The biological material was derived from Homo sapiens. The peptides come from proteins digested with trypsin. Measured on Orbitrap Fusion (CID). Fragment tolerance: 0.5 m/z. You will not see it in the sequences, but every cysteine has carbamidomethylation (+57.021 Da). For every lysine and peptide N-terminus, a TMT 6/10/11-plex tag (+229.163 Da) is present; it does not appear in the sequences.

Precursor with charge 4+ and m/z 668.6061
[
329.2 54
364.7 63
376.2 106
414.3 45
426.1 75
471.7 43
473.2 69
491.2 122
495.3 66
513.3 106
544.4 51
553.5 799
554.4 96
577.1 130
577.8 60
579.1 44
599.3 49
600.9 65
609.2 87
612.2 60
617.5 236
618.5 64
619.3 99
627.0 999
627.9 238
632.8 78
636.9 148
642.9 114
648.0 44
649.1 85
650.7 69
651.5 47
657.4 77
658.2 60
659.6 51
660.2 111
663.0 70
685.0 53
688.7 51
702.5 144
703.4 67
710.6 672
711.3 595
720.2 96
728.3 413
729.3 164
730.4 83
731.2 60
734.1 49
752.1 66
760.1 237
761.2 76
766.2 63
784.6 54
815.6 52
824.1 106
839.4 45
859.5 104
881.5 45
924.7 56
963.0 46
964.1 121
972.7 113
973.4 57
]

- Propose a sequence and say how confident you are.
  DLQAAPEAQVSVQPNFQQDK
Est. probability: 99%

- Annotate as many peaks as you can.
  y1 = 376.2 | y2-H2O = 473.2 | y2 = 491.2 | b8++ = 513.3 | y7++ = 553.5 | y3 = 619.3 | b10++ = 627.0 | b4 = 657.4 | y10++ = 710.6 | b5-NH3 or b12-H2O++ = 711.3 | b12++ = 720.2 | b5 = 728.3 | b5 M+1 = 729.3 | y11++ = 760.1 | y12++ = 824.1 | y13++ = 859.5 | y15++ = 972.7

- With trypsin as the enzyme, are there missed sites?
  Missed sites: 0.

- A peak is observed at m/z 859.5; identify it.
  m/z 859.5 is assigned as y13++, that is, the last 13 residues (AQVSVQPNFQQDK), charge 2+.

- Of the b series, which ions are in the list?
  b4, b5, b8, b10 and b12.

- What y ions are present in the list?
  y1, y2, y3, y7, y10, y11, y12, y13 and y15.